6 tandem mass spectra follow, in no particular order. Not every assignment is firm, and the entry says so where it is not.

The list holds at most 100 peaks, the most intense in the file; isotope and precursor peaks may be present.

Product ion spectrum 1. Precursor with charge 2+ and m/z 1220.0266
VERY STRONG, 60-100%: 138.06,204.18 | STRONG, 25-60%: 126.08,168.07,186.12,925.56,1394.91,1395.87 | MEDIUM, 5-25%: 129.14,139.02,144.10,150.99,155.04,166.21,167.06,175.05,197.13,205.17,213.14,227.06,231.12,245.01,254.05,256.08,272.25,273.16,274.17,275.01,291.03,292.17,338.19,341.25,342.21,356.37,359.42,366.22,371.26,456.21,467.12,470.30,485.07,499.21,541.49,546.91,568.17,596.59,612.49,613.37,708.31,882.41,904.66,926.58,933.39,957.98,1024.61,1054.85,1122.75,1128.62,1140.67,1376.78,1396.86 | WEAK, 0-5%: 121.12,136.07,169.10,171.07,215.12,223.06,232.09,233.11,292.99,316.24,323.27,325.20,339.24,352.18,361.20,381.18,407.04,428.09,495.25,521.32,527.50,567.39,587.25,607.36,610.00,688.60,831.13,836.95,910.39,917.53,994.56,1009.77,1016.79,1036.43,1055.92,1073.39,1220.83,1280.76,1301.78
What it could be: no reliable match

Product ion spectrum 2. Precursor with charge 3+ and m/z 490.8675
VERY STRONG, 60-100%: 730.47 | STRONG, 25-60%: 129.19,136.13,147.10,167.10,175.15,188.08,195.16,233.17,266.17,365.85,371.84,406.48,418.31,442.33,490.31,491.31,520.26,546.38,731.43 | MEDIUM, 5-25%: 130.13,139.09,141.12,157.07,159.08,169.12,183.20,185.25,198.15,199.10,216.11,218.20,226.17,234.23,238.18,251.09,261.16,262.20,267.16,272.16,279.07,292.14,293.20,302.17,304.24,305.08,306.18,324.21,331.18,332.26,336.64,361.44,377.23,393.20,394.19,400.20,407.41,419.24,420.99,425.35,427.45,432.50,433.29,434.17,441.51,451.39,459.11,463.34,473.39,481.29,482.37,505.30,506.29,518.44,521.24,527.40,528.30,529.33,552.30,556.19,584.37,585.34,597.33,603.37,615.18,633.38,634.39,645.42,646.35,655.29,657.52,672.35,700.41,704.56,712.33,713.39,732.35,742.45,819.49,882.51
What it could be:
#1 SS(+79.97)YEGHPLSEER: 50%
#2 S(+79.97)SYEGHPLSEER: 45%
Localization is not certain.
Fragment assignments under the best match: immonium Y = 136.13, y1 = 175.15, y2 = 304.24, y6^2 = 365.85, y10^3 = 406.48, b8-H3PO4^2 = 427.45, y3 = 433.29, b5-H3PO4 = 506.29, y4 = 520.26, y4 isotope = 521.24, y9^2 = 527.40, b10^2 = 584.37, y5 = 633.38, y5 isotope = 634.39, y6 = 730.47, y6 isotope = 731.43

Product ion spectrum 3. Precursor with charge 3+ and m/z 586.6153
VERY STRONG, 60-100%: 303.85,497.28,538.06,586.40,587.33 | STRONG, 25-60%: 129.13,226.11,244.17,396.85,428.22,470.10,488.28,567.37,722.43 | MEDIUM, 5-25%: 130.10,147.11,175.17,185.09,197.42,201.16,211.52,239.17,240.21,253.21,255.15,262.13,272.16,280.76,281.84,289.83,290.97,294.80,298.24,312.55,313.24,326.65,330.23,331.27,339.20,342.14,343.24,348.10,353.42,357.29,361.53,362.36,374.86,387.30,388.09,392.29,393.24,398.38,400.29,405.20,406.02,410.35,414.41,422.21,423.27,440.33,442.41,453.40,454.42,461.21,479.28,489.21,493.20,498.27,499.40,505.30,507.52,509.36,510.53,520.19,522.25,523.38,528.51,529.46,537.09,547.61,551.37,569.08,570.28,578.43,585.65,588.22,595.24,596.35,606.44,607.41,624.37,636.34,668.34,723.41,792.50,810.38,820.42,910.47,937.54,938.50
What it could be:
#1 RGAHTTVSQPQPS(+79.97)PSK: 55%
#2 RGAHTTVSQPQPSPS(+79.97)K: 40%
Localization is not certain.
Fragment assignments under the best match: a1 or y1-H2O = 129.13, y1 = 147.11, y4-H3PO4 = 400.29, b8^2 = 406.02, b4 = 422.21, b9^2 = 470.10, y5-H3PO4 = 497.28, b5 = 523.38, b15^3 = 538.06, y5 = 595.24, b6 = 624.37, y7-H3PO4 = 722.43, b8 = 810.38, y7 = 820.42, b9 = 938.50

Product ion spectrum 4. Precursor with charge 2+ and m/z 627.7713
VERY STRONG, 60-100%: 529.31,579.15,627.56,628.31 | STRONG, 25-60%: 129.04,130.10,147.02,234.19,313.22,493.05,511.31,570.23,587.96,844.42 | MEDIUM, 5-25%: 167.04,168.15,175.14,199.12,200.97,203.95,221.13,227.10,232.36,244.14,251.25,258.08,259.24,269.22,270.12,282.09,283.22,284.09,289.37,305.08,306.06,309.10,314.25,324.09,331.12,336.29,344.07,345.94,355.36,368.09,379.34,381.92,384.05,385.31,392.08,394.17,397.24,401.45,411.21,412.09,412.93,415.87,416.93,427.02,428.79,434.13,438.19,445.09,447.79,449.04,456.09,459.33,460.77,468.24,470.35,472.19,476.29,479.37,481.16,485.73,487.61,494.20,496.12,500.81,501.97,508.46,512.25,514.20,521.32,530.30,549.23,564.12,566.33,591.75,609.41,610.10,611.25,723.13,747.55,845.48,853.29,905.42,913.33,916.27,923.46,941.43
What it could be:
#1 SRS(+79.97)PPSEEASK: 90%
Bond coverage: 8 of 10 | Order not shown by the fragments: S1-R2, P5-S6
Fragment assignments: y1-H2O = 129.04, y1 = 147.02, b2-NH3 = 227.10, y2 = 234.19, b2 = 244.14, y5^2 = 282.09, y3 = 305.08, b3-H3PO4 = 313.22, b3-NH3 = 394.17, b3 = 411.21, b3 isotope = 412.09, y4 = 434.13, b9^2 = 511.31, parent-H3PO4^2 = 579.15, b7-H3PO4 = 723.13, y7 = 747.55, y8 = 844.42, y8 isotope = 845.48, y9-H3PO4 = 913.33, b9-H3PO4 = 923.46

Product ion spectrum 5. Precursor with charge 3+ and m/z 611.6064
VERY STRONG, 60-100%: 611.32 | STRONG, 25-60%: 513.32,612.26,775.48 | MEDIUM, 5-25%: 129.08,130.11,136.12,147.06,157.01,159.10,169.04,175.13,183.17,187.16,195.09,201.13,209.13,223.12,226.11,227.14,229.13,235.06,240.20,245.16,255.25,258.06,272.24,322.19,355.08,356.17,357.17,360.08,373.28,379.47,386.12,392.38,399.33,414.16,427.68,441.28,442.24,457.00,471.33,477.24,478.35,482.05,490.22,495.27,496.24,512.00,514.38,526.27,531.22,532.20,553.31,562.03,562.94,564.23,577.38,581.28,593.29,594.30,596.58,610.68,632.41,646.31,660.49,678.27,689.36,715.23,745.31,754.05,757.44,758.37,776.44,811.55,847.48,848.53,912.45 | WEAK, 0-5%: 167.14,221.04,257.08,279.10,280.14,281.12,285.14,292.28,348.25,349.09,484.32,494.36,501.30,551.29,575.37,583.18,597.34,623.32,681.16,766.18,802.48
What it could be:
#1 LDEDAS(+79.97)PLHPTSSQQK: 99%
Bond coverage: 10 of 15 | Order not shown by the fragments: L1-D2, E3-D4, A5-S6, S13-Q15
Fragment assignments: y1-H2O = 129.08, y1 = 147.06, a2 = 201.13, b2 = 229.13, y8^2 = 457.00, y4 = 490.22, y9^2 = 513.32, y10^2 = 562.03, y5 = 577.38, b12-H3PO4^2 = 623.32, y6 = 678.27, y12^2 = 681.16, y7 = 775.48, y7 isotope = 776.44, y15-H3PO4^2 = 811.55, y8 = 912.45

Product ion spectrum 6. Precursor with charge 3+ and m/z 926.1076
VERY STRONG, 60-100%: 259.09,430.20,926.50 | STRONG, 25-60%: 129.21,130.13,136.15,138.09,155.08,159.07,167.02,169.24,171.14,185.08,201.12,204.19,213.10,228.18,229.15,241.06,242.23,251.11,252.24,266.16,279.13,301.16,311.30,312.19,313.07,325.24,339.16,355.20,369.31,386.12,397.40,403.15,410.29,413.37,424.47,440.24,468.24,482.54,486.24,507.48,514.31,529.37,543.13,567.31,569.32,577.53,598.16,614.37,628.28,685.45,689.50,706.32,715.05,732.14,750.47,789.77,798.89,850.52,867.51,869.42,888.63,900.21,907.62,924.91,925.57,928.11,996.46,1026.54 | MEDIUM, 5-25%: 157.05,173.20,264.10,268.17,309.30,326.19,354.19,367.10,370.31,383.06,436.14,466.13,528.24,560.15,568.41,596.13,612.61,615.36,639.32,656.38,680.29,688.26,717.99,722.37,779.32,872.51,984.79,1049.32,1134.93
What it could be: no peptide assigned

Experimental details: The material is from Mus musculus. Analysis was carried out on Orbitrap Fusion Lumos. Fragment masses are of low resolution, good to about 0.5 m/z.